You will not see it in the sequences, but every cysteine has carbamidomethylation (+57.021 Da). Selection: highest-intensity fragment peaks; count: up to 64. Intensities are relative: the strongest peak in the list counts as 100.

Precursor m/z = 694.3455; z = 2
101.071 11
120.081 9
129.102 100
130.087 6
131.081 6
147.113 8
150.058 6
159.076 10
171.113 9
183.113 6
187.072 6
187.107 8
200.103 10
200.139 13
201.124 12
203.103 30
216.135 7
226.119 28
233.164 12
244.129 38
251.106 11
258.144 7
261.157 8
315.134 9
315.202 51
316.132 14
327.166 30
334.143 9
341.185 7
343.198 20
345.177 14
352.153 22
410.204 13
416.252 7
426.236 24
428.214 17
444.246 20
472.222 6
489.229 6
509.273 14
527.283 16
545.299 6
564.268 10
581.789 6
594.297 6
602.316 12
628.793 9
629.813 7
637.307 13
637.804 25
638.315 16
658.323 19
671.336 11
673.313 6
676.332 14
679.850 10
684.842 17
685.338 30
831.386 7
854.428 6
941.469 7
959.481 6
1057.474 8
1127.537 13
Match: IFGESHEQELAK (confident)
Modifications: none
Calculated monoisotopic mass: 1386.6779 Da
Matched intensity: 31%
Bonds covered: 6 of 11
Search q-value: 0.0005
Protein match: Pyridoxal phosphate homeostasis protein (PBR_2580, D8DYT5)
Protein positions: 44-55
Residues whose order the peaks leave open: G3-E4, H6-E9, L10-A11
Ions assigned: y1 (147.113), y7 (854.428), y8 (941.469), y10 (1127.537), y10++ (564.268), y11++ (637.804), b2 (261.157), b9 (1057.474), y1-H2O (129.102), y1-NH3 (130.087), y2-H2O (200.139), y2-NH3 (201.124), y11-H2O++ (628.793), a2 (233.164), p-H2O++ (685.338), imm(Q) (101.071), imm(F) (120.081)

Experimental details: The sample is from Segatella baroniae B14. The sample: strain: B14; material: cells; medium: M2-B. The protease here was trypsin. Data were collected with HCD fragmentation on Q Exactive HF.